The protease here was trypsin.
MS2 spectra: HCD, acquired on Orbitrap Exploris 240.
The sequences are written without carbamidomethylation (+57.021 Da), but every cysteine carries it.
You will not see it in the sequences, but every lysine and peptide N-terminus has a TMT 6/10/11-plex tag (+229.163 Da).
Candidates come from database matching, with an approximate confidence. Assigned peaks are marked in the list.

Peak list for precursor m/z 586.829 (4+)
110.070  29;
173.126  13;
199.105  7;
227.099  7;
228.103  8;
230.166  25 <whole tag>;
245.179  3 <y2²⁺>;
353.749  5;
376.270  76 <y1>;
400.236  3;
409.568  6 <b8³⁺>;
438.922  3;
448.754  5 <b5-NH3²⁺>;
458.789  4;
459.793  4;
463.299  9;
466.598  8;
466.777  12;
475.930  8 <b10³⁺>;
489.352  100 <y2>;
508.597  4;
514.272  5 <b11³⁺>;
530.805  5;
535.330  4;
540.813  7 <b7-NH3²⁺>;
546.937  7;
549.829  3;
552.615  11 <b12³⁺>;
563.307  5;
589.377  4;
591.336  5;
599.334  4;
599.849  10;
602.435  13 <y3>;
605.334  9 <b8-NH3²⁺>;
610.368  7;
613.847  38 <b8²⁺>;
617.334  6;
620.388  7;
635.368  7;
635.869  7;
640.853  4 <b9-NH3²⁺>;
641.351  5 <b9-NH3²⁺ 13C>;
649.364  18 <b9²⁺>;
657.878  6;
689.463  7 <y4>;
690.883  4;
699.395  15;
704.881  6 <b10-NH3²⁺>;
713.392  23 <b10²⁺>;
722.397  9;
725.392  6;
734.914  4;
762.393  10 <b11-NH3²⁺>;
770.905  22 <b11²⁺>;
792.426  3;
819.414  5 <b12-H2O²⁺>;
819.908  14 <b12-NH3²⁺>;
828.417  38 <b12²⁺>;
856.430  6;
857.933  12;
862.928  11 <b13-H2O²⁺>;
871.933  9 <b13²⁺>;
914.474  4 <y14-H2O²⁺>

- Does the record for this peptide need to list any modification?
  No, none.

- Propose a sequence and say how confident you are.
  {"RIERELAEAQDDSILK": "near certain"}

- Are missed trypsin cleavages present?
  missed=2; after R1 and R4.

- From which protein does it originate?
  ATP synthase F(0) complex subunit e, mitochondrial (Atp5me, Q06185), residues 56 to 71.

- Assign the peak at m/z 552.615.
  mz=552.615; ion=b12³⁺; description=the first 12 residues (RIERELAEAQDD), charge 3+